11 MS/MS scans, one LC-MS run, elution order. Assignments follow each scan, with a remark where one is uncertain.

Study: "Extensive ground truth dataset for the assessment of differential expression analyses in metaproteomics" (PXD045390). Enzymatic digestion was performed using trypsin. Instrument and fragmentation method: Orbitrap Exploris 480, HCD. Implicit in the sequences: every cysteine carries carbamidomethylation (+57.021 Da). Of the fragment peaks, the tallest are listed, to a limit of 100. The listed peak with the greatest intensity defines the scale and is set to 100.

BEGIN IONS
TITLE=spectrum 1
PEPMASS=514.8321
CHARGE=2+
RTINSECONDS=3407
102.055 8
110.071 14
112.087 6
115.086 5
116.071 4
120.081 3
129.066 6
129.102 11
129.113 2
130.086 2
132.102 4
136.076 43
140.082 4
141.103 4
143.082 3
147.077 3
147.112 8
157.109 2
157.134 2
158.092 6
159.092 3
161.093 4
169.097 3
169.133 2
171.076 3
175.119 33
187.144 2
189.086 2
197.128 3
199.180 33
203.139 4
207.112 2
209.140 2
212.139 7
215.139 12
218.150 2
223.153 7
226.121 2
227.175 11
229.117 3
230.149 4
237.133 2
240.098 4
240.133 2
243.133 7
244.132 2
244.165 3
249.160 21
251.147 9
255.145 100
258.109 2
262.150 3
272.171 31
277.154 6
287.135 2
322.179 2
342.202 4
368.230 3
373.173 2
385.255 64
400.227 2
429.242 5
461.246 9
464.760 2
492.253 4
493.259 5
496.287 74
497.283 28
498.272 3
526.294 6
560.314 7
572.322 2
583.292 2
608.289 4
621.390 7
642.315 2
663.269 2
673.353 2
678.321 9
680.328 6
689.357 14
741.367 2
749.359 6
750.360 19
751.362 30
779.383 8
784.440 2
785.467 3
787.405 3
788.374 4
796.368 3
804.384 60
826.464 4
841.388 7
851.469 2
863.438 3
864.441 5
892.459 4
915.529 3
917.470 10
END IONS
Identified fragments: -
Interpretation: no reliable match
Part of the spectrum fits: LLDEVNATR, charge 2, m/z 515.78; its peaks: y1 175.119, b2 227.175, b3 342.202, y4 461.246, y5 560.314, y6 689.357, y7 804.384, y8 917.470

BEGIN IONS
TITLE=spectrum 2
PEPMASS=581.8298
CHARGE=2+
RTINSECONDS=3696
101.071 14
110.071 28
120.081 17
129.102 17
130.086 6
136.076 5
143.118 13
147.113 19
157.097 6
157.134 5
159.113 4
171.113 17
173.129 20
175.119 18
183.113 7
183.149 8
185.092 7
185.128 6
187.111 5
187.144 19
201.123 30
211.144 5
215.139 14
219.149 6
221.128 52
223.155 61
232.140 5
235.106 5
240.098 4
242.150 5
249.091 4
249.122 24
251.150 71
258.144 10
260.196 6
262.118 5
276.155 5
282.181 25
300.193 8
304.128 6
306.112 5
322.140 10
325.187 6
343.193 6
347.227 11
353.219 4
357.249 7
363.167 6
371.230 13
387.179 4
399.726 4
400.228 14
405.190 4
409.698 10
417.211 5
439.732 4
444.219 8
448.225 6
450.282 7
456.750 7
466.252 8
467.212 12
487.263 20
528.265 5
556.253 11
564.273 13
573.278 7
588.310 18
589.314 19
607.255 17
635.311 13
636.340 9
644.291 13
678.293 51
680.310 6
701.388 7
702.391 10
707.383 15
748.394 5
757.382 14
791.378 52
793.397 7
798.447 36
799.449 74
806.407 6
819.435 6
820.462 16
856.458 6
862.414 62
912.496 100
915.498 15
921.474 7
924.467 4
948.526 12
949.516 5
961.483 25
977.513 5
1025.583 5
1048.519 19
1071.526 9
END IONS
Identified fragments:
147.113 y1
260.196 y2
357.249 y3
912.496 y8
456.750 y8^2
1025.583 y9
251.150 b2
806.407 b7
129.102 y1-18
130.086 y1-17
223.155 a2
325.187 internal-NLP
556.253 internal-PCANL
110.071 Imm-H
Interpretation: HLPCANLPIK
Match probability: 35%
Not ruled out: TLQLAADFRK - 15%; none of these - 50%
Another sequence also explains some of the peaks.
Further peaks fit a co-eluting peptide: LSVALASDEEK, charge 2, m/z 581.31; its peaks: b2 201.123, y2 276.155, b3 300.193, b4 371.230, y5 607.255, y6 678.293, y7 791.378, y8 862.414, y9 961.483, y10 1048.519

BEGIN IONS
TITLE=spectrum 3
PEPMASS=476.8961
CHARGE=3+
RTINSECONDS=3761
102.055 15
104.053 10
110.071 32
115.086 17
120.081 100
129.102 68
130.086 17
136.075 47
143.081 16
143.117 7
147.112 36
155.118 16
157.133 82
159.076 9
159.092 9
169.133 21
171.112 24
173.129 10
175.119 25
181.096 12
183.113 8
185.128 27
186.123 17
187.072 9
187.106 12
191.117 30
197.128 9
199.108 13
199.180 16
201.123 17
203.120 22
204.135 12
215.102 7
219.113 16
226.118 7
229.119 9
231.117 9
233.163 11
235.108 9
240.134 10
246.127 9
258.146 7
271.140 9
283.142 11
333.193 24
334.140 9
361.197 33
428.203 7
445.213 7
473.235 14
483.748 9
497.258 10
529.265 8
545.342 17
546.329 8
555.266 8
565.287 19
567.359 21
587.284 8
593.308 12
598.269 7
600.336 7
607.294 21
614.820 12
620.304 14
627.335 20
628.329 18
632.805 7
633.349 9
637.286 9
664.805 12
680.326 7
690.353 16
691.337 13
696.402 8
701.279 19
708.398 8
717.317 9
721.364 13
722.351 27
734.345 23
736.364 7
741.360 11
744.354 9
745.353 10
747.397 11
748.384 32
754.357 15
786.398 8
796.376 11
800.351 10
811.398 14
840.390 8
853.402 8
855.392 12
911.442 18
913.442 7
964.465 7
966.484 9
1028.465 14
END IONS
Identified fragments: -
Interpretation: none found

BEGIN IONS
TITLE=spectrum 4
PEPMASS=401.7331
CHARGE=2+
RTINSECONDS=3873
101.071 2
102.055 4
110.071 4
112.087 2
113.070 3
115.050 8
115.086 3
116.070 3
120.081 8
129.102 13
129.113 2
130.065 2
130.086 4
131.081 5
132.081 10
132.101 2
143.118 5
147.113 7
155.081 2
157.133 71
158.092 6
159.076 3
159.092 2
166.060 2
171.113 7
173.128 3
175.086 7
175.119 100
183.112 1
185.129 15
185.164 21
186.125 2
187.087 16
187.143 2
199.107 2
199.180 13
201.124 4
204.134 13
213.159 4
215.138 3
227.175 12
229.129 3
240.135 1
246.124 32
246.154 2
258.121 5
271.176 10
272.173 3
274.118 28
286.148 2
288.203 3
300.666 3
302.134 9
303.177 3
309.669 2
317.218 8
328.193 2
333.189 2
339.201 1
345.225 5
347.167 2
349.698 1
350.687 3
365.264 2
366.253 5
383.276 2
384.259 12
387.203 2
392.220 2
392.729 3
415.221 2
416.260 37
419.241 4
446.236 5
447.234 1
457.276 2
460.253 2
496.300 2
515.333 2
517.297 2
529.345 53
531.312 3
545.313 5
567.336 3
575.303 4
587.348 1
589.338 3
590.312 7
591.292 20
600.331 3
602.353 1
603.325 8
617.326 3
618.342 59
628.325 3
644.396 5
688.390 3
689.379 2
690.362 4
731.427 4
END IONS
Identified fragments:
175.119 y1
246.154 y2
345.225 y3
416.260 y4
529.345 y5
274.118 b2
387.203 b3
158.092 y1-17
229.129 y2-17
328.193 y3-17
349.698 y6-17^2
246.124 a2
392.729 p-18^2
112.087 Imm-R-17
129.113 Imm-R
159.092 Imm-W
Interpretation: SWIAVAR
Match probability: 70%
Not ruled out: none of these - 30%
Further peaks fit a co-eluting peptide: ALSDVLGK, charge 2, m/z 401.74; its peaks: y1 147.113, b2 185.129, y2 204.134, y3 317.218, y5 531.312, y6 618.342, y7 731.427

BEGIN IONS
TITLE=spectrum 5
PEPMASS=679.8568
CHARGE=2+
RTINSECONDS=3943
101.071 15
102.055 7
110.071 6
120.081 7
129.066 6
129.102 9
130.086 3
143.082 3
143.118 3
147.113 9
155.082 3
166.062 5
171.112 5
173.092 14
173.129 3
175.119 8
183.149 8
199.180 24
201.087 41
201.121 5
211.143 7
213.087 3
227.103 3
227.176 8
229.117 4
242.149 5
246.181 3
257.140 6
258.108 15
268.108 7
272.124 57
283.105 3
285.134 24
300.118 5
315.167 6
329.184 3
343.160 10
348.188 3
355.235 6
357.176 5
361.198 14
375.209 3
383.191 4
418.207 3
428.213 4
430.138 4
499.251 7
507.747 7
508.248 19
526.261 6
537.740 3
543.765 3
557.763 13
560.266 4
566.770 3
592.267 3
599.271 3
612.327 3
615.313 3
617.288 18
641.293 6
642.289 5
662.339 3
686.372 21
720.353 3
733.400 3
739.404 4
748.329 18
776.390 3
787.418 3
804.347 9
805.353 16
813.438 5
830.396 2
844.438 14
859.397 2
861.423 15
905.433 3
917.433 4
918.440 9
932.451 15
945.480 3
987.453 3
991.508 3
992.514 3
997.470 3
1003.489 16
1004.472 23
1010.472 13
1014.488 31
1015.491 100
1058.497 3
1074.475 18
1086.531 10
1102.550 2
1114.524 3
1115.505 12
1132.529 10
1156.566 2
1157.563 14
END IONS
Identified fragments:
147.113 y1
246.181 y2
686.372 y6
787.418 y7
844.438 y8
1004.472 y9
1132.529 y10
566.770 y10^2
227.176 b2
355.235 b3
129.102 y1-18
130.086 y1-17
987.453 y9-17
1114.524 y10-18
1115.505 y10-17
557.763 y10-18^2
199.180 a2
101.071 Imm-Q
Interpretation: IIQCGTPDDIVK
Match probability: 90%
Not ruled out: none in contention
Elemental formula: C58H99N15O20S | Theoretical neutral mass: 1357.6912 Da | Precursor mass error: +5.8 ppm | Residues the ladder does not order: P7-I10
Further peaks fit a co-eluting peptide: AEAAPLYDTYSR, charge 2, m/z 678.82; its peaks: y1 175.119, b2 201.087, b3 272.124, b4 343.160, y4 526.261, y5 641.293, y6 804.347, y7 917.433, y8 1014.488, y10 1156.566

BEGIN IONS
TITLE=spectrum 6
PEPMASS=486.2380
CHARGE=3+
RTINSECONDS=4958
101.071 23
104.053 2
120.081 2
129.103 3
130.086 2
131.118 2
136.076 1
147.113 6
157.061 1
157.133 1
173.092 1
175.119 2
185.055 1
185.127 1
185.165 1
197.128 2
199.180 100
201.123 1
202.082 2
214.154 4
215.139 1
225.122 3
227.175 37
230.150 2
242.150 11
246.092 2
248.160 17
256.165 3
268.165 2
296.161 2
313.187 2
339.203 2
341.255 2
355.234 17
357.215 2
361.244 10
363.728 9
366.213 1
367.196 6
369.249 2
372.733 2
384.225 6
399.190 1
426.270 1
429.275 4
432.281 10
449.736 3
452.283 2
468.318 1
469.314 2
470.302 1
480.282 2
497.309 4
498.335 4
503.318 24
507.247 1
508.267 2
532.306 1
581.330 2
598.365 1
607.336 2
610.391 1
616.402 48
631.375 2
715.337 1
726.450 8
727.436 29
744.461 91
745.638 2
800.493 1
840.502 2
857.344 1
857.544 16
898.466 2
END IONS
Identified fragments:
175.119 y1
508.267 y3
607.336 y4
898.466 y7
449.736 y7^2
507.247 y8^2
202.082 b2
185.055 b2-17
120.081 Imm-F
Interpretation: SNELDPGHVWFR
Match probability: 55%
Not ruled out: none of these - 45%
Further peaks fit a co-eluting peptide: LLQLAAITK, charge 2, m/z 485.82; its peaks: y1 147.113, b2 227.175, y2 248.160, b3 355.234, y3 361.244, y4 432.281, b4 468.318, y5 503.318, b6 610.391, y6 616.402, y7 744.461, y8 857.544

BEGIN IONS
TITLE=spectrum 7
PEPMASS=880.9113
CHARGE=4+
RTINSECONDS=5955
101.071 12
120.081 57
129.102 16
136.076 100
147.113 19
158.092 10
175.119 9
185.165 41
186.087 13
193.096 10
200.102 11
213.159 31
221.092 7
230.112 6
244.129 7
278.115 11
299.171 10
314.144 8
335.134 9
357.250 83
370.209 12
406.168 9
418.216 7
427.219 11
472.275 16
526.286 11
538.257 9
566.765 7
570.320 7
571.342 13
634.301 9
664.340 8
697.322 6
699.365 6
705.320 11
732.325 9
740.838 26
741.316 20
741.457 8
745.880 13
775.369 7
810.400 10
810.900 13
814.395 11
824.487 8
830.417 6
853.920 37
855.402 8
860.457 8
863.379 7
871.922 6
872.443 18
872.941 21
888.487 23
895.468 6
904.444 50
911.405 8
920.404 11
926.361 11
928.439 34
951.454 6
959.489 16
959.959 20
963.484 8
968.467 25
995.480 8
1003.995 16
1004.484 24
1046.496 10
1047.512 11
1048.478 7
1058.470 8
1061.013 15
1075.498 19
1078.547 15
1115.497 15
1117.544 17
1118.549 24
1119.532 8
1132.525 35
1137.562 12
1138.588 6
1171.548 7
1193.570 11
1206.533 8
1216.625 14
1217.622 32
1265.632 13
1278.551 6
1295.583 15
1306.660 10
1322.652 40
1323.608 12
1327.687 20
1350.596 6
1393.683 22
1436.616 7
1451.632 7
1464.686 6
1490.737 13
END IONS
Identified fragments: -
Interpretation: no peptide assigned

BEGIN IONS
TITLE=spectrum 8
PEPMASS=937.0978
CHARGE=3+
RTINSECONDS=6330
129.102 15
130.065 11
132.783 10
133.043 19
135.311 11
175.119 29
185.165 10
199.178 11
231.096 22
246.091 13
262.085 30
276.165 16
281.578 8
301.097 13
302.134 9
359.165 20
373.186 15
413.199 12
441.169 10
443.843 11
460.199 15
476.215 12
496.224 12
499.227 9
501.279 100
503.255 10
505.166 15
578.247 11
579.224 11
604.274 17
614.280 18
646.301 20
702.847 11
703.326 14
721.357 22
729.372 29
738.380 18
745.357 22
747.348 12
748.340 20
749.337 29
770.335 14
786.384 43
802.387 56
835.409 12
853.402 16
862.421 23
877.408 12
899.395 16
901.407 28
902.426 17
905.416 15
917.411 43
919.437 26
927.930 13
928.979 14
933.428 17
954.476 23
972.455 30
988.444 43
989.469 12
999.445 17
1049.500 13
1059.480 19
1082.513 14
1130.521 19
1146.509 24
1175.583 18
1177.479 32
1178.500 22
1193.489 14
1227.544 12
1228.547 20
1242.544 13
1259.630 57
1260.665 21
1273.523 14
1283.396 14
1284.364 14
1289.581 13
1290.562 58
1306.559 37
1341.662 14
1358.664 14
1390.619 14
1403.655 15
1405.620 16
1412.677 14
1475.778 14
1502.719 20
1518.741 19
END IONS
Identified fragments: -
Interpretation: no confident match

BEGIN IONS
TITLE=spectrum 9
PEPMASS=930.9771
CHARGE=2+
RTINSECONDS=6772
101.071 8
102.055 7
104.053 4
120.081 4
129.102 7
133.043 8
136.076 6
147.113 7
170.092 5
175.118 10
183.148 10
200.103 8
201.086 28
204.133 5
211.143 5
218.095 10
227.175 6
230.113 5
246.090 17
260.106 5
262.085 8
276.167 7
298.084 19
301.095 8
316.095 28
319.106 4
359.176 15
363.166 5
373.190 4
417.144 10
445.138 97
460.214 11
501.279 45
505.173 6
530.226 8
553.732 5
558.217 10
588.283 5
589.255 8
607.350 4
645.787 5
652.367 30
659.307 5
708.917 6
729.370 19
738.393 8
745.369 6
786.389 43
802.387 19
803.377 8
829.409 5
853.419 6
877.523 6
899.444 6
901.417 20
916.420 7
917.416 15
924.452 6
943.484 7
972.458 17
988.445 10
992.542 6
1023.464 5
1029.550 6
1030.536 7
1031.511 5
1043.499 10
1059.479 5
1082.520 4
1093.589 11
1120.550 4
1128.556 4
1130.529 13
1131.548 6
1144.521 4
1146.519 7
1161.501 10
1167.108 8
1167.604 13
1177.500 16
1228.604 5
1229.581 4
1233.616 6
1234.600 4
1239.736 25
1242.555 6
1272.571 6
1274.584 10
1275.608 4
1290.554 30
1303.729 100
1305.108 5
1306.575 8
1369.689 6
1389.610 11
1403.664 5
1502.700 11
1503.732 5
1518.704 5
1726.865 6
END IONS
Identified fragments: -
Interpretation: no reliable match
Part of the spectrum fits: NMITGAAQM(ox)DGAILVCSAADGPMPQTR, charge 3, m/z 931.43; its peaks: y1 175.118, b2 246.090, y2 276.167, b3 359.176, y4 501.279, b6 588.283, y6 729.370, y7 786.389, y8 901.417, y9 972.458, y10 1043.499, y11 1130.529, b12 1177.500, y12 1290.554, b14 1403.664, y14 1502.700

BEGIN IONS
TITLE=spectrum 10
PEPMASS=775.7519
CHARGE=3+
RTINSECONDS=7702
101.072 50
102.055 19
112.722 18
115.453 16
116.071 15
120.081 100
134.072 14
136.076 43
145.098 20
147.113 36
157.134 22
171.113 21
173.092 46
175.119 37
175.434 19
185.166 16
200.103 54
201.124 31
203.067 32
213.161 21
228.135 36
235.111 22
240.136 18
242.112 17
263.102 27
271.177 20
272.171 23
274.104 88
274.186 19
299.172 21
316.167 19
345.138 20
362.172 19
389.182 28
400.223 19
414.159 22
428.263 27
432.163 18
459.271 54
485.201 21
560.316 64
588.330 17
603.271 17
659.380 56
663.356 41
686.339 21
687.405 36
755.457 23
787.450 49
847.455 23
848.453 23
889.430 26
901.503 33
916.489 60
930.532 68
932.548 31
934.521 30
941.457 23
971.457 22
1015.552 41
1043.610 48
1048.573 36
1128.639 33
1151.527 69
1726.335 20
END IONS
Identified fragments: -
Interpretation: unknown
Part of the spectrum fits: AAPVTGADEIASLLVEQVTGQVR, charge 3, m/z 775.42; its peaks: y1 175.119, b3 240.136, y2 274.186, y4 459.271, y5 560.316, y6 659.380, y8 916.489, y9 1015.552, y10 1128.639

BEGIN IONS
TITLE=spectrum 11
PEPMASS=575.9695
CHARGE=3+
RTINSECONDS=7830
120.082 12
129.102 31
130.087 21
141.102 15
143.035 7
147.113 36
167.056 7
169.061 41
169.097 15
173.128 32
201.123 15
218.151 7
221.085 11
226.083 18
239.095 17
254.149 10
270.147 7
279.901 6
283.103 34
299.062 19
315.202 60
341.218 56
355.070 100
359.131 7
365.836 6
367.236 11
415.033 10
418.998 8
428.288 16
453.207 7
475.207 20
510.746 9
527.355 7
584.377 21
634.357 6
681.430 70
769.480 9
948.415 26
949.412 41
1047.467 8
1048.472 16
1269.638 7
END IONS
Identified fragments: -
Interpretation: not identified